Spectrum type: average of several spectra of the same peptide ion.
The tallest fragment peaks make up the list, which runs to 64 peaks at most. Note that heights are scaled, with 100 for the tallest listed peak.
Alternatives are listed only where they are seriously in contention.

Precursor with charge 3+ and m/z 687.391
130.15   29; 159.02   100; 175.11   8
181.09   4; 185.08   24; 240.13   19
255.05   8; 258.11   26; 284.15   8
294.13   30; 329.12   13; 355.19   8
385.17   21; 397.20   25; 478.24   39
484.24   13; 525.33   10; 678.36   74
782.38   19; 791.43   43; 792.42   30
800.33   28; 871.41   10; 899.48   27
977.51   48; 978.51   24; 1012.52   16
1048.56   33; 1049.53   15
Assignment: EKDGIWAVLAWLSIIAFK
Assignment confidence: firm, 99%
Calculated monoisotopic mass: 2059.1506 Da | Cleavages seen: 9 of 17 | Residues whose order the peaks leave open: E1-K2, D3-A7, S13-I14, I15-A16, F17-K18
Assignments: 294.13 (y2 +FK) | 478.24 (y4 +IA) | 678.36 (y6 +SI) | 791.43 (y7 +L) | 977.51 (y8 +W) | 1048.56 (y9 +A) | 258.11 (b2 +EK) | 800.33 (b7) | 899.48 (b8 +V) | 1012.52 (b9 +L) | 240.13 (b2-H2O) | 355.19 (b3-H2O) | 782.38 (b7-H2O) | 871.41 (a8) | 159.02 (W immonium) | 978.51 (y8 M+1) | 1049.53 (y9 M+1)

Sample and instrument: Sample origin: Zea mays. Note that fragmentation was by HCD. Fragment m/z values are accurate only to about 0.5.